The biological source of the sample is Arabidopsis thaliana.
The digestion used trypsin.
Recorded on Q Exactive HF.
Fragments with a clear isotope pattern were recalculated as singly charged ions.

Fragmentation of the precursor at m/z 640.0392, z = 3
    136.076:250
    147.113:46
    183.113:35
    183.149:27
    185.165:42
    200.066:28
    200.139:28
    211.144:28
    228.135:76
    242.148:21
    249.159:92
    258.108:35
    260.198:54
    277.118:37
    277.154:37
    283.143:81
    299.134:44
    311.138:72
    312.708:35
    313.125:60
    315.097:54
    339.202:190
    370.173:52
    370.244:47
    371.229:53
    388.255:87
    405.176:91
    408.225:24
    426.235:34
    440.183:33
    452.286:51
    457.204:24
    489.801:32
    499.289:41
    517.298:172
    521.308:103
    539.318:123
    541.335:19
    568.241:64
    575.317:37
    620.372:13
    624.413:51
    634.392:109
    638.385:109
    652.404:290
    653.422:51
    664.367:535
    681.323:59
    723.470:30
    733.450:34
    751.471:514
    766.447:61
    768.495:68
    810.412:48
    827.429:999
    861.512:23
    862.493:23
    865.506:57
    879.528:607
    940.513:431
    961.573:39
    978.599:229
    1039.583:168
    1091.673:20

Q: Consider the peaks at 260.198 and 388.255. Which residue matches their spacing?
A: The two peaks differ by 128.057; this matches glutamine (Q), residue mass 128.059.

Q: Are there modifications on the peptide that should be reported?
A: Nope.

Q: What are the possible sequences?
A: LPLQSIVQVLYFEQLK
Assignment confidence: confident, 98%

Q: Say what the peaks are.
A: immonium Y = 136.076 | y1 = 147.113 | a2 = 183.149 | internal VQ-28 = 200.139 | b2 = 211.144 | internal VQ = 228.135 | internal LQ = 242.148 | internal LY-28 = 249.159 | internal EQ = 258.108 | y2 = 260.198 | internal FE = 277.118 | internal LY = 277.154 | internal YF-28 = 283.143 | internal YF = 311.138 | internal PLQ = 339.202 | y3-18 = 370.244 | y3-17 = 371.229 | y3 = 388.255 | internal FEQ = 405.176 | internal PLQS = 426.235 | internal YFE = 440.183 | b4 = 452.286 | y4-18 = 499.289 | y4 = 517.298 | b5-18 = 521.308 | b5 = 539.318 | internal YFEQ = 568.241 | y9-18^2 = 575.317 | b6-18 = 634.392 | internal PLQSIV = 638.385 | b6 = 652.404 | y5 = 664.367 | b7 = 751.471 | y6 = 827.429 | b8-18 = 861.512 | b8 = 879.528 | y7 = 940.513 | b9-17 = 961.573 | b9 = 978.599 | y8 = 1039.583 | b10 = 1091.673

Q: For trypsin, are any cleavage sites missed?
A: No, none.

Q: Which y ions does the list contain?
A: y1, y2, y3, y4, y5, y6, y7 and y8.